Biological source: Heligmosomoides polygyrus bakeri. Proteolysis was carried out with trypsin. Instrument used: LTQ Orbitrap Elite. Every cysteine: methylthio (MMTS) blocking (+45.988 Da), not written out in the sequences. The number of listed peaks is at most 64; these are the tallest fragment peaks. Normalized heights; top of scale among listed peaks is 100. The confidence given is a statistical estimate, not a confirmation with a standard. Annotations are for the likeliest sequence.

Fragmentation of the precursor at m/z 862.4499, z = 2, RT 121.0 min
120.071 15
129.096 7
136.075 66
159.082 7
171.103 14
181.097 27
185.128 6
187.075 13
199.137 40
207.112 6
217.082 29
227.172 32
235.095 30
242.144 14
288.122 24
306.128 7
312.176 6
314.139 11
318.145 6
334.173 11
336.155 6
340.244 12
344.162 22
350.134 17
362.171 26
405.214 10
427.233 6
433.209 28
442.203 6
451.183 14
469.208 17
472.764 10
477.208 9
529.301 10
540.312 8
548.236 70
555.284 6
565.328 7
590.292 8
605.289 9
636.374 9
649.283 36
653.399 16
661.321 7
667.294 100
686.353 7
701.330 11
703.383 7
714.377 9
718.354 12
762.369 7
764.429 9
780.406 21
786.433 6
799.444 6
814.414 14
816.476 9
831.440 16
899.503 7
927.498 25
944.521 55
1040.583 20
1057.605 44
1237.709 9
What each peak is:
235.095  y2
306.128  y3
667.294  y6
653.399  b6
944.521  b8
1057.605  b9
217.082  y2-H2O
288.122  y3-H2O
451.183  y4-H2O
649.283  y6-H2O
762.369  y7-H2O
636.374  b6-NH3
764.429  b7-NH3
927.498  b8-NH3
1040.583  b9-NH3
318.145  TYA-H2O internal
336.155  TYA internal
344.162  PTY-H2O internal
350.134  YAD internal
362.171  PTY internal
405.214  QYL internal
427.233  LQNA internal
433.209  PTYA internal
442.203  QNAQ internal
477.208  NAQY internal
548.236  PTYAD internal
136.075  imm. Y
Candidate: LLLQNAQYLPTYADT
Assignment confidence: probable
Molecular formula: C79H122N18O25
Error: +1.4 ppm
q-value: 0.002
Peptide ends: one end was not made by the enzyme
Stretches of unproven order: L1-A6, Q7-Y8, P10-Y12, D14-T15